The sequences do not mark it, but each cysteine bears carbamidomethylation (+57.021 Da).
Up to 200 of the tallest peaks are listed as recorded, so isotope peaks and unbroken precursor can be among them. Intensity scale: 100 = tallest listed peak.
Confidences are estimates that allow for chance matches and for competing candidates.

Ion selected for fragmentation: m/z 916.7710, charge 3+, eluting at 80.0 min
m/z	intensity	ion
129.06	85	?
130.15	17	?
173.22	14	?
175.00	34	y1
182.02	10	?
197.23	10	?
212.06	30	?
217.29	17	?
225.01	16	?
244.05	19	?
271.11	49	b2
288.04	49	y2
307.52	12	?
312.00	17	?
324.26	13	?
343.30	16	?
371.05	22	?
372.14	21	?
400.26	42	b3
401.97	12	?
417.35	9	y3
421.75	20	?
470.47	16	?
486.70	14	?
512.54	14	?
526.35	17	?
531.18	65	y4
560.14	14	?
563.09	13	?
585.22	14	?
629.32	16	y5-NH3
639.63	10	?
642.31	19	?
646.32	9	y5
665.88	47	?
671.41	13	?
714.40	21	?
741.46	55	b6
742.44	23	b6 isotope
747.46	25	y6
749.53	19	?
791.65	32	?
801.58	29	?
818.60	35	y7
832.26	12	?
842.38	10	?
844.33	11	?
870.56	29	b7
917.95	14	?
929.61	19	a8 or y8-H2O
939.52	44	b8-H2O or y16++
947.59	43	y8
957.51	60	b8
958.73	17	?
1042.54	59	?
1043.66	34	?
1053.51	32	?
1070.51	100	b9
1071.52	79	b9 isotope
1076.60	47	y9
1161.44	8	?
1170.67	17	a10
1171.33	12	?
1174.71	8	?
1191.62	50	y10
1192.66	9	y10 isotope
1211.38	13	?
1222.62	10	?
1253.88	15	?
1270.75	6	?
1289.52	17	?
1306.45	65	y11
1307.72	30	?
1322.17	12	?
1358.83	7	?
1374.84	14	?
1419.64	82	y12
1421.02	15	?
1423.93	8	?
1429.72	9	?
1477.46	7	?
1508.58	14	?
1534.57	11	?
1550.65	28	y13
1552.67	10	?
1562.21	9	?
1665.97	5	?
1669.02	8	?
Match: NREILDESLKMLDDEEATDNELR, almost certain, 99%
Formula: C112H186N32O46S
Theoretical neutral mass: 2747.2920 Da
Cleavages seen: 19 of 22
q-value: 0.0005
Protein's organism: Danio rerio
Order taken from the database: N1-R2, I4-D6

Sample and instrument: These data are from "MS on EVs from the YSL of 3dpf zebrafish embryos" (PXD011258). Sample origin: Danio rerio. Protease: trypsin. Acquired on LTQ Orbitrap with HCD. Fragment tolerance: 0.5 m/z.